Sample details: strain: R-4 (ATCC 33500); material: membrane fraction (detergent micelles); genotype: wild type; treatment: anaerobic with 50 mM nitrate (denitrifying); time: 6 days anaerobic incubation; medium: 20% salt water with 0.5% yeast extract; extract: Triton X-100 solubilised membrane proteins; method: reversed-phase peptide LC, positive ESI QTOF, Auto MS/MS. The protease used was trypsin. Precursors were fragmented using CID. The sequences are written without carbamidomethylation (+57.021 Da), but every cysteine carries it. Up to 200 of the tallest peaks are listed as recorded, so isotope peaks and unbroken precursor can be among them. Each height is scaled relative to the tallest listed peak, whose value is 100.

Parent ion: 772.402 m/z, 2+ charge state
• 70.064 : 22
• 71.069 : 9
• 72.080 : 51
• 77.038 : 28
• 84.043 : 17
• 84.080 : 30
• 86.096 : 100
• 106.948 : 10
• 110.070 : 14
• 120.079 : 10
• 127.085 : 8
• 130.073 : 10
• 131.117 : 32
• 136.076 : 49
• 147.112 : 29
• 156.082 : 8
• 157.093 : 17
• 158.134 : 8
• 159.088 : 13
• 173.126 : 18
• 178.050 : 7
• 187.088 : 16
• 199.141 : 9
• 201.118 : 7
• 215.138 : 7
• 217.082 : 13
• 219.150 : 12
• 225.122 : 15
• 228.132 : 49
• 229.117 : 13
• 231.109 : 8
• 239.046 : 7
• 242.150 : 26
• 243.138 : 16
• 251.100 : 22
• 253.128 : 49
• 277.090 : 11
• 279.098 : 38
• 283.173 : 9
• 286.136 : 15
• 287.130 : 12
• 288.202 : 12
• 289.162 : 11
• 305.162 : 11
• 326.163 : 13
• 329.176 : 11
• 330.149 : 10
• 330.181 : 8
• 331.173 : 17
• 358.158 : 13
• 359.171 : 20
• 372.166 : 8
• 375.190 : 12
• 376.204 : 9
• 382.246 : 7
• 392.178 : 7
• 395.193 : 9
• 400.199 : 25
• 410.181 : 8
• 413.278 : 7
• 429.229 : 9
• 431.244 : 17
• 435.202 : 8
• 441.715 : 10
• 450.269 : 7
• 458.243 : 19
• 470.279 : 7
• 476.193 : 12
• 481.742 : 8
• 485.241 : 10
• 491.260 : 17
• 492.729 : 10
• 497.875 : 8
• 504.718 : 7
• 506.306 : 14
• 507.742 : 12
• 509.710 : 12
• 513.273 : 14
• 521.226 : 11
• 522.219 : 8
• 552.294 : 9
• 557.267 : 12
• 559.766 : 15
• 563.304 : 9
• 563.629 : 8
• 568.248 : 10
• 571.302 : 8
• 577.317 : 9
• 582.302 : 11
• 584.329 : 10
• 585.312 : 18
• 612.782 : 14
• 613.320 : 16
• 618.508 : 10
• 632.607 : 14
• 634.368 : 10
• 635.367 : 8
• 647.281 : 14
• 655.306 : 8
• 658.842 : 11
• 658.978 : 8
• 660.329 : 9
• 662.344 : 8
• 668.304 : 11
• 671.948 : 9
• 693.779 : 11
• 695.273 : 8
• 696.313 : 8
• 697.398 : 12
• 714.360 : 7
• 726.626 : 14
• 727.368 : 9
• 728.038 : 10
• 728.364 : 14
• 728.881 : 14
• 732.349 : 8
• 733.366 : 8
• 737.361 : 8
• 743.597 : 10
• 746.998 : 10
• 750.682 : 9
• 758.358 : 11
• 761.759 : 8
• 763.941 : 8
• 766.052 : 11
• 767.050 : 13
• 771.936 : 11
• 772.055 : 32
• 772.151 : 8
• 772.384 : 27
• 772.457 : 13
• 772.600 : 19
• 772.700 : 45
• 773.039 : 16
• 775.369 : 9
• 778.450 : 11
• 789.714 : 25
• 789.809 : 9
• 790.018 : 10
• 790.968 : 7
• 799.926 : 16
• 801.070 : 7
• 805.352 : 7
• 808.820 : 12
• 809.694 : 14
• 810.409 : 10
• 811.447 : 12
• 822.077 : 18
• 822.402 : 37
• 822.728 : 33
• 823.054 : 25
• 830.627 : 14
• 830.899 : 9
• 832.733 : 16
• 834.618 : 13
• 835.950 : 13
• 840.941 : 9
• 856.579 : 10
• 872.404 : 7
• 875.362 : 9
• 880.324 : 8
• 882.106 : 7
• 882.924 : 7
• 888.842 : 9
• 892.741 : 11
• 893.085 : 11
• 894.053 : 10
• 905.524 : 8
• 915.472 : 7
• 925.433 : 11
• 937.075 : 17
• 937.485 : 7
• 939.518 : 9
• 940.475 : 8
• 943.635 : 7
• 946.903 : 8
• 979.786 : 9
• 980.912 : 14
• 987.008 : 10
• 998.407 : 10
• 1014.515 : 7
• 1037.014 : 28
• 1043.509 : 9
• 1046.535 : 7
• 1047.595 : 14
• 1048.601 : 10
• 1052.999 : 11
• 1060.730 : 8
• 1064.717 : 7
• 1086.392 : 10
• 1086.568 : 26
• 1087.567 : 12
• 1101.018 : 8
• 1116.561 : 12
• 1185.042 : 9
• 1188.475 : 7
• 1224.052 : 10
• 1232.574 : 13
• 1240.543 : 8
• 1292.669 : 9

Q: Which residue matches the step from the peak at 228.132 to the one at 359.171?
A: The peaks are 131.039 apart, matching methionine (M) with residue mass 131.040.

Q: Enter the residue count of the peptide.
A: A total of 14 residues.

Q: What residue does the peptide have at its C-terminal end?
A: Histidine, symbol H.

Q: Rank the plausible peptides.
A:
  GVAMVFQNIALFPH - 90%

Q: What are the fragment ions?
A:
  86.096 Imm-L/I
  72.080 Imm-V
  253.128 y2
  228.132 b3
  1086.568 y9
  400.199 y3
  70.064 Imm-P
  359.171 b4
  458.243 b5
  84.043 Imm-Q-17
  513.273 y4
  110.070 Imm-H
  697.398 y6
  1087.567 y9 iso1
  811.447 y7
  658.842 y11^2+
  584.329 y5
  120.079 Imm-F
  939.518 y8
  733.366 b7
  1014.515 b10-17

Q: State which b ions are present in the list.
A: b3, b4, b5 and b7.

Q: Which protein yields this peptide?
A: ABC-type D-xylose/L-arabinose transporter (malK, I3R823), residues 76 to 89.

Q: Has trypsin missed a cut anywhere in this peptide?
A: No site was missed.